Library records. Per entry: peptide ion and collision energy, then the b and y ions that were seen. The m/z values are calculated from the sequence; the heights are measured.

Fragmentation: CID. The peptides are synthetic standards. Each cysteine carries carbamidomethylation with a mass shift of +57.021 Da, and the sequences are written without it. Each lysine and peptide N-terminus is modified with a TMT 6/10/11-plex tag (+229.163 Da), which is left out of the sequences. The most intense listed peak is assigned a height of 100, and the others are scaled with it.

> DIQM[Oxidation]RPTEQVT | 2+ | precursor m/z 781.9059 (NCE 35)
mz:345.20 intensity:25 annotation:b1 | mz:445.24 intensity:1 annotation:b5++ | mz:458.28 intensity:10 annotation:b2 | mz:544.29 intensity:2 annotation:b7++ | mz:577.28 intensity:22 annotation:y5 |
mz:586.34 intensity:12 annotation:b3 | mz:608.81 intensity:19 annotation:b8++ | mz:609.81 intensity:8 annotation:y10++ | mz:672.84 intensity:57 annotation:b9++ | mz:674.34 intensity:11 annotation:y6 |
mz:722.38 intensity:100 annotation:b10++ | mz:733.38 intensity:4 annotation:b4 | mz:830.44 intensity:6 annotation:y7 | mz:889.48 intensity:7 annotation:b5 | mz:977.47 intensity:4 annotation:y8 |
mz:1087.58 intensity:2 annotation:b7 | mz:1105.53 intensity:5 annotation:y9 | mz:1216.62 intensity:2 annotation:b8 | mz:1218.61 intensity:14 annotation:y10 | mz:1344.68 intensity:5 annotation:b9

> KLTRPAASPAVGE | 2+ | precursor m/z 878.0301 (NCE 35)
mz:304.15 intensity:1 annotation:y3 | mz:375.19 intensity:2 annotation:y4 | mz:472.24 intensity:13 annotation:y5 | mz:477.75 intensity:1 annotation:y10++ | mz:528.28 intensity:2 annotation:y11++ |
mz:559.27 intensity:8 annotation:y6 | mz:563.38 intensity:11 annotation:b6++ | mz:584.82 intensity:8 annotation:y12++ | mz:587.43 intensity:20 annotation:b1 | mz:598.90 intensity:6 annotation:b7++ |
mz:630.31 intensity:3 annotation:y7 | mz:642.41 intensity:23 annotation:b8++ | mz:690.94 intensity:11 annotation:b9++ | mz:700.51 intensity:13 annotation:b2 | mz:701.35 intensity:2 annotation:y8 |
mz:726.46 intensity:100 annotation:b10++ | mz:775.99 intensity:71 annotation:b11++ | mz:798.40 intensity:9 annotation:y9 | mz:801.56 intensity:12 annotation:b3 | mz:804.50 intensity:93 annotation:b12++ |
mz:954.50 intensity:6 annotation:y10 | mz:957.66 intensity:14 annotation:b4 | mz:1054.71 intensity:4 annotation:b5 | mz:1055.55 intensity:12 annotation:y11 | mz:1125.75 intensity:5 annotation:b6 |
mz:1168.63 intensity:19 annotation:y12 | mz:1196.79 intensity:7 annotation:b7 | mz:1283.82 intensity:16 annotation:b8 | mz:1451.91 intensity:3 annotation:b10

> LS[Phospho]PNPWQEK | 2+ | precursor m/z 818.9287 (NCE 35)
mz:343.25 intensity:7 annotation:b1 | mz:376.28 intensity:11 annotation:y1 | mz:505.32 intensity:6 annotation:y2 | mz:510.25 intensity:11 annotation:b2 | mz:633.38 intensity:6 annotation:y3 |
mz:721.35 intensity:21 annotation:b4 | mz:916.51 intensity:32 annotation:y5 | mz:1004.48 intensity:3 annotation:b6 | mz:1030.55 intensity:2 annotation:y6 | mz:1127.60 intensity:100 annotation:y7 |
mz:1132.54 intensity:3 annotation:b7 | mz:1261.58 intensity:5 annotation:b8 | mz:1294.60 intensity:2 annotation:y8

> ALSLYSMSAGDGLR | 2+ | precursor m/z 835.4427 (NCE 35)
mz:301.21 intensity:24 annotation:b1 | mz:345.22 intensity:89 annotation:y3 | mz:414.29 intensity:28 annotation:b2 | mz:460.25 intensity:3 annotation:y4 | mz:501.32 intensity:35 annotation:b3 |
mz:517.27 intensity:4 annotation:y5 | mz:585.28 intensity:34 annotation:y11++ | mz:588.31 intensity:7 annotation:y6 | mz:614.41 intensity:42 annotation:b4 | mz:675.34 intensity:14 annotation:y7 |
mz:685.34 intensity:1 annotation:y13++ | mz:777.47 intensity:41 annotation:b5 | mz:806.38 intensity:17 annotation:y8 | mz:864.50 intensity:23 annotation:b6 | mz:893.41 intensity:39 annotation:y9 |
mz:995.54 intensity:17 annotation:b7 | mz:1056.48 intensity:52 annotation:y10 | mz:1082.58 intensity:17 annotation:b8 | mz:1153.61 intensity:7 annotation:b9 | mz:1169.56 intensity:27 annotation:y11 |
mz:1210.63 intensity:7 annotation:b10 | mz:1256.59 intensity:44 annotation:y12 | mz:1325.66 intensity:100 annotation:b11 | mz:1369.68 intensity:27 annotation:y13 | mz:1382.68 intensity:25 annotation:b12 |
mz:1495.77 intensity:10 annotation:b13

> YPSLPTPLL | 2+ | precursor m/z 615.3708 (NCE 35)
mz:245.19 intensity:2 annotation:y2 | mz:342.24 intensity:61 annotation:y3 | mz:393.23 intensity:6 annotation:b1 | mz:540.34 intensity:71 annotation:y5 | mz:577.32 intensity:3 annotation:b3 |
mz:653.42 intensity:3 annotation:y6 | mz:690.40 intensity:80 annotation:b4 | mz:837.51 intensity:6 annotation:y8 | mz:888.50 intensity:100 annotation:b6 | mz:1098.64 intensity:1 annotation:b8

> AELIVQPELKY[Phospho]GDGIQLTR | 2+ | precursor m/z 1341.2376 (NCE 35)
mz:430.25 intensity:19 annotation:b2 | mz:517.31 intensity:5 annotation:y4 | mz:543.33 intensity:36 annotation:b3 | mz:630.39 intensity:1 annotation:y5 | mz:656.42 intensity:56 annotation:b4 |
mz:687.41 intensity:100 annotation:y6 | mz:755.49 intensity:55 annotation:b5 | mz:786.92 intensity:1 annotation:y11++ | mz:790.49 intensity:1 annotation:b10++ | mz:802.44 intensity:3 annotation:y7 |
mz:851.44 intensity:3 annotation:y12++ | mz:859.46 intensity:7 annotation:y8 | mz:883.55 intensity:80 annotation:b6 | mz:899.97 intensity:5 annotation:y13++ | mz:940.52 intensity:2 annotation:b12++ |
mz:980.60 intensity:2 annotation:b7 | mz:998.03 intensity:3 annotation:b13++ | mz:1013.53 intensity:6 annotation:y15++ | mz:1026.54 intensity:2 annotation:b14++ | mz:1070.07 intensity:4 annotation:y16++ |
mz:1083.09 intensity:5 annotation:b15++ | mz:1102.49 intensity:13 annotation:y9 | mz:1109.64 intensity:16 annotation:b8 | mz:1126.62 intensity:7 annotation:y17++ | mz:1147.12 intensity:5 annotation:b16++ |
mz:1191.14 intensity:2 annotation:y18++ | mz:1203.66 intensity:3 annotation:b17++ | mz:1222.72 intensity:11 annotation:b9 | mz:1254.18 intensity:9 annotation:b18++ | mz:1459.75 intensity:7 annotation:y10 |
mz:1572.83 intensity:12 annotation:y11 | mz:1579.98 intensity:15 annotation:b10 | mz:1701.88 intensity:20 annotation:y12 | mz:1798.93 intensity:62 annotation:y13 | mz:1823.01 intensity:5 annotation:b11 |
mz:1880.03 intensity:3 annotation:b12 | mz:1926.99 intensity:2 annotation:y14 | mz:1995.06 intensity:58 annotation:b13

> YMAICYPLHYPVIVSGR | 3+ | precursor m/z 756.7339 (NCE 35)
mz:319.17 intensity:1 annotation:y3 | mz:393.23 intensity:2 annotation:b1 | mz:418.24 intensity:2 annotation:y4 | mz:514.29 intensity:6 annotation:y9++ | mz:524.27 intensity:3 annotation:b2 |
mz:531.32 intensity:3 annotation:y5 | mz:595.31 intensity:10 annotation:b3 | mz:619.36 intensity:12 annotation:y11++ | mz:630.39 intensity:3 annotation:y6 | mz:689.85 intensity:52 annotation:b9++ |
mz:700.89 intensity:6 annotation:y12++ | mz:708.40 intensity:14 annotation:b4 | mz:727.45 intensity:100 annotation:y7 | mz:771.38 intensity:20 annotation:b10++ | mz:780.90 intensity:1 annotation:y13++ |
mz:819.90 intensity:2 annotation:b11++ | mz:868.43 intensity:23 annotation:b5 | mz:869.44 intensity:13 annotation:b12++ | mz:872.96 intensity:2 annotation:y15++ | mz:890.51 intensity:49 annotation:y8 |
mz:925.98 intensity:5 annotation:b13++ | mz:938.48 intensity:3 annotation:y16++ | mz:975.51 intensity:4 annotation:b14++ | mz:1027.57 intensity:20 annotation:y9 | mz:1031.49 intensity:31 annotation:b6 |
mz:1047.54 intensity:2 annotation:b16++ | mz:1128.54 intensity:1 annotation:b7 | mz:1140.65 intensity:4 annotation:y10 | mz:1237.71 intensity:10 annotation:y11 | mz:1241.63 intensity:30 annotation:b8